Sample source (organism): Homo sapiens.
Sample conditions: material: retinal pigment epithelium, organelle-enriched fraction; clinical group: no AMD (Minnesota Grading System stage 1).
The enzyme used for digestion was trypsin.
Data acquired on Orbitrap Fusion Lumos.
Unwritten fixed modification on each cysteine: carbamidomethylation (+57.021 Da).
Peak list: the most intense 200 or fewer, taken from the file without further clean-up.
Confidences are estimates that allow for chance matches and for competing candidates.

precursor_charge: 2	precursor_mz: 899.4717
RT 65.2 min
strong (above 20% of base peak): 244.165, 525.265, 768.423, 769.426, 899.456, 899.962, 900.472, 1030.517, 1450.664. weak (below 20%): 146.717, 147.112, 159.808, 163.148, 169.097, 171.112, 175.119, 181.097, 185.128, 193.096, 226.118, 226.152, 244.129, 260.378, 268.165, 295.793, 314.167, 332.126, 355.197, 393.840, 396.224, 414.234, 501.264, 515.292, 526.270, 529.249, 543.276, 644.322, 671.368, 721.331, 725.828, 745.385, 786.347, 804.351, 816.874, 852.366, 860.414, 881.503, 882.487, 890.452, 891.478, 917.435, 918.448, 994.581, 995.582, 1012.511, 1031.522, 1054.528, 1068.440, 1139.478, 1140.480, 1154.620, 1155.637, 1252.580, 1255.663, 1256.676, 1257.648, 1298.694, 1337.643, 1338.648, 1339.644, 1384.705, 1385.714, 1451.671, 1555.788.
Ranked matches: {"GLDKETCLIPAVQEPK": 0.99}
PTMs: only the fixed ones
Formula: C78H132N20O26S
Calculated mass: 1796.9342 Da
Cleavages seen: 11 of 15
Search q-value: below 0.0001
Precursor neutral mass: 1796.929 Da
Order taken from the database: G1-L2, D3-K4, A11-V12, Q13-E14
Marked peaks: 768.423 y7; 244.165 y2; 525.265 b5-H2O; 1030.517 b9; 769.426 y7 13C; 1255.663 y11; 1031.522 b9 13C; 543.276 b5; 881.503 y8; 1154.620 y10; 1256.676 y11 13C; 917.435 b8; 244.129 internal DK; 1385.714 y12 13C; 501.264 y4; 644.322 b6; 1384.705 y12; 355.197 y3-H2O; 1012.511 b9-H2O; 396.224 b4-H2O; 994.581 y9; 995.582 y9 13C; 268.165 internal PAV; 804.351 b7; 147.112 y1; 169.097 internal PA; 671.368 y6; 786.347 b7-H2O; 526.270 b5-H2O 13C; 226.152 y2-H2O; 414.234 b4; 171.112 b2